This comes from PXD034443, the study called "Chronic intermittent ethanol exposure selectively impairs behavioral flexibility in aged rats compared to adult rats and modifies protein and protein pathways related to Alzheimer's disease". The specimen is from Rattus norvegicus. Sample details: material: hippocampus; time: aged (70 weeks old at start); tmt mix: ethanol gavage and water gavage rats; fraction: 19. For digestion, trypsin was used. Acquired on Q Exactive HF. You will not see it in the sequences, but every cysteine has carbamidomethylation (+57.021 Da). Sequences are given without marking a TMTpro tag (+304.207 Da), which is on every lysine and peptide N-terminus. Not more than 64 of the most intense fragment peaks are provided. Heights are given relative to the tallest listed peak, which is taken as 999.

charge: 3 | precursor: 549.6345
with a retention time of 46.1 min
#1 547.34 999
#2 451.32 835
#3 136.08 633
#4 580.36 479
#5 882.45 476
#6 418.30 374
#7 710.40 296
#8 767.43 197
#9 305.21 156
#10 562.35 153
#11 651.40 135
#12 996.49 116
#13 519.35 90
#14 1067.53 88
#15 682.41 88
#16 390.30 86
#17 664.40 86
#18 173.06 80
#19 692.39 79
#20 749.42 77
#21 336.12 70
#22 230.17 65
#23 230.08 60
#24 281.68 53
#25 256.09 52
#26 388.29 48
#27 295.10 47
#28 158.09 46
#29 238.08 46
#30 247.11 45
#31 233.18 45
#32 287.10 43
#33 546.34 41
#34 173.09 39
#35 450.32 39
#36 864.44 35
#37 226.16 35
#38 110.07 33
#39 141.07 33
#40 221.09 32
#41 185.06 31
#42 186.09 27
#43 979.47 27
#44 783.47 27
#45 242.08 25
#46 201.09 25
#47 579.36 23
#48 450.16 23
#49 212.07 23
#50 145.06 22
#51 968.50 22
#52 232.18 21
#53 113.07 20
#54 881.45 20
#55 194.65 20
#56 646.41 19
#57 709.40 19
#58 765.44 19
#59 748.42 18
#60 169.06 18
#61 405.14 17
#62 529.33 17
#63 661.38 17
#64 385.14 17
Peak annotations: y1 451.32, y1++ 226.16, y2 580.36, y3 651.40, y4 765.44, b1 418.30, b2 547.34, b3 710.40, b4 767.43, b5 882.45, b6 996.49, b7 1067.53, y2-H2O 562.35, y2-H2O++ 281.68, y4-NH3 748.42, b2-H2O 529.33, b3-H2O 692.39, b4-H2O 749.42, b5-H2O 864.44, b6-NH3 979.47, a1 390.30, a2 519.35, a3 682.41, a6 968.50, int. GD-CO 145.06, int. NA-CO 158.09, int. GD 173.06, int. AE-CO 173.09, int. NA 186.09, int. AE 201.09, int. YG 221.09, int. DN 230.08, int. GDN 287.10, int. YGD 336.12, int. YGDN 450.16, imm(Y) 136.08, cleaved tag 305.21
Best candidate: LEYGDNAEK
Match confidence: almost certain
Modified residues: only the fixed ones; Theoretical neutral mass: 1645.8808 Da; Mass error: +0.5 ppm; Backbone bonds with an ion: 8 of 8; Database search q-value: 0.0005; Observed mass: 1645.882 Da